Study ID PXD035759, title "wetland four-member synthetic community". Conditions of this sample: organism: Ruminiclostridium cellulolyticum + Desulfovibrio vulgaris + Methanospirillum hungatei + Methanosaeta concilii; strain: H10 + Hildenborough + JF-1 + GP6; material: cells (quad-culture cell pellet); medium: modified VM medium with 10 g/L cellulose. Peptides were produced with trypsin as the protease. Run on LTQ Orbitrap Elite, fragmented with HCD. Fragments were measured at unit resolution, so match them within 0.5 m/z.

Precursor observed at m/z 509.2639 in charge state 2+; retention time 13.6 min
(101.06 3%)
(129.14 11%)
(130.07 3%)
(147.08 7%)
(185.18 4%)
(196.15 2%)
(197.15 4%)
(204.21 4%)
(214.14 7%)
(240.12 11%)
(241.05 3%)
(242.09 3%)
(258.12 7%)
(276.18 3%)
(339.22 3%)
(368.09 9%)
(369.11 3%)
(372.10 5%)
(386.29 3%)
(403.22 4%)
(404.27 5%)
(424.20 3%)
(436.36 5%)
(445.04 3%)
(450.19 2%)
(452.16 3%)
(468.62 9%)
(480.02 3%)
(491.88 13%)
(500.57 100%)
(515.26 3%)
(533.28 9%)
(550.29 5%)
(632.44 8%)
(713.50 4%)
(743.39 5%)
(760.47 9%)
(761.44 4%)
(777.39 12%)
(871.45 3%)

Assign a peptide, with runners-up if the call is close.
EQQVEKEK - 0.98

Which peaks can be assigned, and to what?
| m/z | ion |
|---|---|
| 129.14 | y1-H2O |
| 147.08 | y1 |
| 240.12 | b2-H2O |
| 276.18 | y2 |
| 368.09 | b3-H2O |
| 404.27 | y3 |
| 500.57 | parent-H2O^2 |
| 515.26 | y4-H2O |
| 533.28 | y4 |
| 632.44 | y5 |
| 743.39 | y6-NH3 |
| 760.47 | y6 |
| 761.44 | y6 iso1 |

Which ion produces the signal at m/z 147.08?
m/z 147.08 is due to y1, that is, the last residue (K), charge 1+.

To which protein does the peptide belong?
DivIVA family protein (Ccel_2210, B8I4P8, Ruminiclostridium cellulolyticum), residues 102 to 109.

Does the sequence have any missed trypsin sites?
Cleavage did not occur after K6; the total is 1.

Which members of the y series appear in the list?
y1, y2, y3, y4, y5 and y6.